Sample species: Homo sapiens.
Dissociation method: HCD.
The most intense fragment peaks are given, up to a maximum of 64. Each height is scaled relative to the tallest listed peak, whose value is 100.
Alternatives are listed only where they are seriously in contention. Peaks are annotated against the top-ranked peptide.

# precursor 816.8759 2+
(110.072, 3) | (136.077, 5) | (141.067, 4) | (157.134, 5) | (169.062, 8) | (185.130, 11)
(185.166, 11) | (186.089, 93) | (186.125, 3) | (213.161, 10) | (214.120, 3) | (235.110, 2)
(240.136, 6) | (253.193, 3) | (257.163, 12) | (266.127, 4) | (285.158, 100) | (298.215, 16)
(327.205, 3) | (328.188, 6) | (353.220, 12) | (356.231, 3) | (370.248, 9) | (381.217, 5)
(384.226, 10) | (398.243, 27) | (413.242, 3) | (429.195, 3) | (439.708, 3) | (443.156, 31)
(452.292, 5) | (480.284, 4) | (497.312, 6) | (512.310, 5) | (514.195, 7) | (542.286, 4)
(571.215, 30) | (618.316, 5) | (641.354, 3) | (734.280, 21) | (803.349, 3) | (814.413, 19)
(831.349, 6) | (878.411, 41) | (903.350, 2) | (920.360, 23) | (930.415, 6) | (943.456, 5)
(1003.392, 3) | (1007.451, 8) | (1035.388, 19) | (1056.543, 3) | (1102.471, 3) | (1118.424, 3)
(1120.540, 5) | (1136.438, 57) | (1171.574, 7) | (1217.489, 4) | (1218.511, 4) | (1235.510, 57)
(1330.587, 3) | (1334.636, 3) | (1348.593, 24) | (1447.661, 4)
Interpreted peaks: [(285.16, "b_3"), (186.09, "b_2"), (1235.51, "y_11"), (1136.44, "y_10"), (443.16, "y_4"), (571.22, "y_6"), (398.24, "b_4"), (1348.59, "y_12"), (920.36, "y_8"), (734.28, "y_7"), (1035.39, "y_9"), (257.16, "a_3"), (185.17, "int(VI-CO)"), (213.16, "int(VI)"), (370.25, "a_4"), (169.06, "b_2-NH3"), (514.20, "y_5"), (497.31, "b_5"), (381.22, "b_4-NH3"), (136.08, "immonium Y"), (1217.49, "y_11-H2O"), (1447.66, "y_13"), (266.13, "int(GAH)"), (480.28, "b_5-NH3"), (186.13, "int(NV-CO)"), (1118.42, "y_10-H2O"), (429.20, "int(YGAH)"), (214.12, "int(NV)"), (327.21, "int(NVI)"), (1330.59, "y_12-H2O"), (110.07, "immonium H")]
Sequence: ANVIVTDWYGAHGDD [near certain, 99%]
Molecular formula: C72H101N19O25
Protein: Calcium-activated chloride channel regulator 2 (CLCA2, Q9UQC9)
Location: 109-123
Taxon: Homo sapiens
Measured neutral mass: 1631.737 Da